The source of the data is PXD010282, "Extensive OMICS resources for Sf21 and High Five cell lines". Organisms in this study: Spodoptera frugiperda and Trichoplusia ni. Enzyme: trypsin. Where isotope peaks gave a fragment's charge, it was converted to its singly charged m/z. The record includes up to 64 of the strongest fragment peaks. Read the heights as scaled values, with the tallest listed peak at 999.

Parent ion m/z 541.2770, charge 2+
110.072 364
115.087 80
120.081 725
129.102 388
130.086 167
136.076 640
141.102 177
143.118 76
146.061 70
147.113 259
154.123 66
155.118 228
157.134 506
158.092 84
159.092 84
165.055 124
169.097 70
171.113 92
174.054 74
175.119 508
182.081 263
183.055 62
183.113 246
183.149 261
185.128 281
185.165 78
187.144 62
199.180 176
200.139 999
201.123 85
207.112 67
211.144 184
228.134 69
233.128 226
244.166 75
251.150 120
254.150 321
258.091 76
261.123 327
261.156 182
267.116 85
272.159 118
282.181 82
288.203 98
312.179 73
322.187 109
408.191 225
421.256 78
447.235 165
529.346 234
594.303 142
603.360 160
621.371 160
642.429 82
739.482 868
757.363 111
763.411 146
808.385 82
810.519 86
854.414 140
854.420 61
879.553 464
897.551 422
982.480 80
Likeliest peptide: NIPYFWNK (prob. 99%)
Modifications: none; Formula: C54H72N12O12; Calculated mass: 1080.5393 Da; Mass error: +0.2 ppm; Matched intensity: 32%; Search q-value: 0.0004; Neutral mass: 1080.539 Da; Residues the ladder does not order: N1-I2
Annotation:
Imm-F	120.081
y_1-H2O	129.102
y_1-NH3	130.086
Imm-Y	136.076
y_1	147.113
Imm-W	159.092
a_2	200.139
b_2	228.134
y_2	261.156
internal PYF	408.191
y_3	447.235
y_4	594.303
y_5	757.363
y_6	854.420